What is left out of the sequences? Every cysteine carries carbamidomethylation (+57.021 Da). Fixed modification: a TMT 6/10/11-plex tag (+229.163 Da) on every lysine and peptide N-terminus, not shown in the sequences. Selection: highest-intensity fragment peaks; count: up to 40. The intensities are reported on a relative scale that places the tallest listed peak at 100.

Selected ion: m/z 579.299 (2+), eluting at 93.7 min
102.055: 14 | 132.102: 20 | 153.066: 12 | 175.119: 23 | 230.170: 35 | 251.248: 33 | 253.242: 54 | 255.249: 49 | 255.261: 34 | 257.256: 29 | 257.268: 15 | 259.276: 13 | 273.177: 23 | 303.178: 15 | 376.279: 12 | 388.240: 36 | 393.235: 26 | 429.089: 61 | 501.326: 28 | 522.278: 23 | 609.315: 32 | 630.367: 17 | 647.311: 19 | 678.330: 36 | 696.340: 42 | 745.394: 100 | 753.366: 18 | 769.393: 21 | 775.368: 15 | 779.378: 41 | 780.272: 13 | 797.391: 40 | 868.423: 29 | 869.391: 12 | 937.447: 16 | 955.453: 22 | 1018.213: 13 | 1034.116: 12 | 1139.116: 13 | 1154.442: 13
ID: YESSTASAL
Reliability: 99%
Not ruled out: none
PTMs: only the fixed ones
Chemical formula: C47[13C]4H81N10[15N]O19
Theoretical neutral mass: 1156.5815 Da
Explained intensity: 37%
Bond coverage: 8 of 8
From protein: Small ribosomal subunit protein uS15 (A0A3Q2D2B5)
Order not fixed by the main ion series: none
Annotated peaks:
102.055: 14 <imm(E)> | 132.102: 20 <y1> | 153.066: 12 <unknown> | 175.119: 23 <unknown> | 230.170: 35 <tag ion> | 251.248: 33 <unknown> | 253.242: 54 <unknown> | 255.249: 49 <unknown> | 255.261: 34 <unknown> | 257.256: 29 <unknown> | 257.268: 15 <unknown> | 259.276: 13 <unknown> | 273.177: 23 <unknown> | 303.178: 15 <unknown> | 376.279: 12 <unknown> | 388.240: 36 <unknown> | 393.235: 26 <b1> | 429.089: 61 <unknown> | 501.326: 28 <unknown> | 522.278: 23 <b2> | 609.315: 32 <b3> | 630.367: 17 <unknown> | 647.311: 19 <unknown> | 678.330: 36 <b4-H2O> | 696.340: 42 <b4> | 745.394: 100 <unknown> | 753.366: 18 <unknown> | 769.393: 21 <a5> | 775.368: 15 <unknown> | 779.378: 41 <b5-H2O> | 780.272: 13 <unknown> | 797.391: 40 <b5> | 868.423: 29 <b6> | 869.391: 12 <unknown> | 937.447: 16 <b7-H2O> | 955.453: 22 <b7> | 1018.213: 13 <unknown> | 1034.116: 12 <unknown> | 1139.116: 13 <unknown> | 1154.442: 13 <unknown>

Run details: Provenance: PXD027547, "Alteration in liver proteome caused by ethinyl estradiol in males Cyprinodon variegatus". Source species: Cyprinodon variegatus. Sample details: run type: fraction series; material: liver; sex: male; TMT mix: 5 ethinyl estradiol 100 ng/L pools and 5 solvent control (DMSO) pools; time: 7 days exposure. Cleaved with trypsin. Source instrument: LTQ Orbitrap Elite.